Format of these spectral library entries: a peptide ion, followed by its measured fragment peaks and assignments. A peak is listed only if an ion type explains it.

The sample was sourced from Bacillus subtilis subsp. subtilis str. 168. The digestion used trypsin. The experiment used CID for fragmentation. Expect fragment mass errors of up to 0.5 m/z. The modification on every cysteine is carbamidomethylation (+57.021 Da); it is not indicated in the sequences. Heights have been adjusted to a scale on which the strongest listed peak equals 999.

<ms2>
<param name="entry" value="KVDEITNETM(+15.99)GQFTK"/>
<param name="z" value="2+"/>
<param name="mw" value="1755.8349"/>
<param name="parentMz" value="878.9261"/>
<mzs>395.21 557.32 580.35 585.23 586.33 686.47 727.43 728.46 783.50 800.47 828.45 829.52 929.57 930.52 957.42 958.46 1030.55 1071.53 1072.60 1172.55 1173.50 1177.62 1285.64 1286.68 1362.63 1363.66 1414.72 1415.72 1509.73 1529.70 1530.72</mzs>
<intensities>220 216 416 441 109 141 241 93 155 123 505 294 216 108 363 115 190 474 287 999 503 150 391 140 251 127 388 152 106 312 250</intensities>
<assignment>"y3" "a5" "y5" "b5" "b5 isotope" "b6" "y6" "y6 isotope" "b7-NH3" "b7" "y7" "y7 isotope" "b8" "b8 isotope" "y8" "y8 isotope" "b9" "y9" "y9 isotope" "y10" "y10 isotope" "b10" "y11" "y11 isotope" "b12" "b12 isotope" "y12" "y12 isotope" "b13" "y13" "y13 isotope"</assignment>
</ms2>
Est. probability: 99%